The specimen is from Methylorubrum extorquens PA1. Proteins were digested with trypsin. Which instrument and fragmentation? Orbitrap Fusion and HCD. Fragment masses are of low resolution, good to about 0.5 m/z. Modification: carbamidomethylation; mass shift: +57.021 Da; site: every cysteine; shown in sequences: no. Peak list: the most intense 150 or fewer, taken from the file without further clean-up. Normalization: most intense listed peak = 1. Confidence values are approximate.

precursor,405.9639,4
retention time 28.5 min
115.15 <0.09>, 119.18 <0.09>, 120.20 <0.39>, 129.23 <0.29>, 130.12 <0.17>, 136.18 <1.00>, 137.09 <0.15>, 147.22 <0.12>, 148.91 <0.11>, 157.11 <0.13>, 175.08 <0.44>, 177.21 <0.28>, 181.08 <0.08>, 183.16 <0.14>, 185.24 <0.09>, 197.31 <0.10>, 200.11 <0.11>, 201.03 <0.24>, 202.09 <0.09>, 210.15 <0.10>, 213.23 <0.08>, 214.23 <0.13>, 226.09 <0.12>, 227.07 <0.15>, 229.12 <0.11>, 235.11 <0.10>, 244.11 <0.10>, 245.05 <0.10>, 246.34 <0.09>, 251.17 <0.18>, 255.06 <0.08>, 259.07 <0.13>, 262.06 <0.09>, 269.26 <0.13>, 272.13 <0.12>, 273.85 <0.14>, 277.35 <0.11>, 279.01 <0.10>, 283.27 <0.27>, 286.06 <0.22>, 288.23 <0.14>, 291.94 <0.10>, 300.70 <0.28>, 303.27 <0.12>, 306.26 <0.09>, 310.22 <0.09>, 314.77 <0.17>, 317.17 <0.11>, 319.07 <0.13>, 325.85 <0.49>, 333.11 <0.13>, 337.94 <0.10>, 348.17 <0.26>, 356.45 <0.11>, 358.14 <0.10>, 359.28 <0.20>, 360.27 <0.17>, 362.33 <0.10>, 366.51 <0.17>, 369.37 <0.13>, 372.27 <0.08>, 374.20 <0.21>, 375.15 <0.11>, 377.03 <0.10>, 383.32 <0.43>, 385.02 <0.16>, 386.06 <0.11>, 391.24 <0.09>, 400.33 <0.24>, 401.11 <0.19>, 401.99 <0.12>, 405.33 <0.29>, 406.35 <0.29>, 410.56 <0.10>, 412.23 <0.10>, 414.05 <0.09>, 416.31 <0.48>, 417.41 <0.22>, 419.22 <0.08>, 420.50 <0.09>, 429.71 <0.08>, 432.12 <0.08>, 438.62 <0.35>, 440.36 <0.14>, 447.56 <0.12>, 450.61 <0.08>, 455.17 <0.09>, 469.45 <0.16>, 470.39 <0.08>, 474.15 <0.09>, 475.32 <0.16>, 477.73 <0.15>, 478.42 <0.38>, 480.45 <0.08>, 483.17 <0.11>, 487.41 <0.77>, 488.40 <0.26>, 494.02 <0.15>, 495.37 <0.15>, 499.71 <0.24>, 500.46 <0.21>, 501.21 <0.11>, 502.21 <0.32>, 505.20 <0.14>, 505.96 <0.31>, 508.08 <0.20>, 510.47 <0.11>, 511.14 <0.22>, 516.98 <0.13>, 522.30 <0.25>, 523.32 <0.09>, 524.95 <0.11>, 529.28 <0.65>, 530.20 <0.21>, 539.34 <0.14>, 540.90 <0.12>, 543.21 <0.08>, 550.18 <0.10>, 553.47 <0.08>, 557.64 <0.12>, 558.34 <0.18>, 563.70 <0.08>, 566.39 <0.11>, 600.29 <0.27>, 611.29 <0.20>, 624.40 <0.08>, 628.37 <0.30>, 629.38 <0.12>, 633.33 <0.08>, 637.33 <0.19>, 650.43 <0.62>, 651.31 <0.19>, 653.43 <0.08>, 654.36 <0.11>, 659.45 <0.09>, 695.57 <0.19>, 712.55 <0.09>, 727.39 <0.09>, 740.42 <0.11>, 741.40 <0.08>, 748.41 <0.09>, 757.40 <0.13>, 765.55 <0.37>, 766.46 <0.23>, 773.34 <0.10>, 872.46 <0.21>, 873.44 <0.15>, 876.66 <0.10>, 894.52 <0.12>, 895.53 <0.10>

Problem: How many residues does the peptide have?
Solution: Length: 13 residues.

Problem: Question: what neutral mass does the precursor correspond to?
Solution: Multiplying (m/z − 1.00728) by 4 gives a neutral mass of 1619.826 Da.

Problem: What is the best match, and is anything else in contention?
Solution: VERDQVEDYALRK
Probability correct: 99%

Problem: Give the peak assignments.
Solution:
- 147.22: y1+
- 303.27: y2+
- 416.31: y3+
- 487.41: y4+
- 650.43: y5+
- 325.85: y5++
- 765.55: y6+
- 383.32: y6++
- 894.52: y7+
- 229.12: b2+
- 628.37: b5+
- 727.39: b6+
- 136.18: immonium Y
- 488.40: y4+ isotope
- 629.38: b5+ isotope
- 651.31: y5+ isotope
- 766.46: y6+ isotope

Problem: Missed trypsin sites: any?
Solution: No cut occurred after R3 and R12, so the count is 2.

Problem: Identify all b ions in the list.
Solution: b2, b5 and b6.

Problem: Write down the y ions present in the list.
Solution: y1, y2, y3, y4, y5, y6 and y7.

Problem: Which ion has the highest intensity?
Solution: m/z 136.18, ion immonium Y, the immonium ion of tyrosine.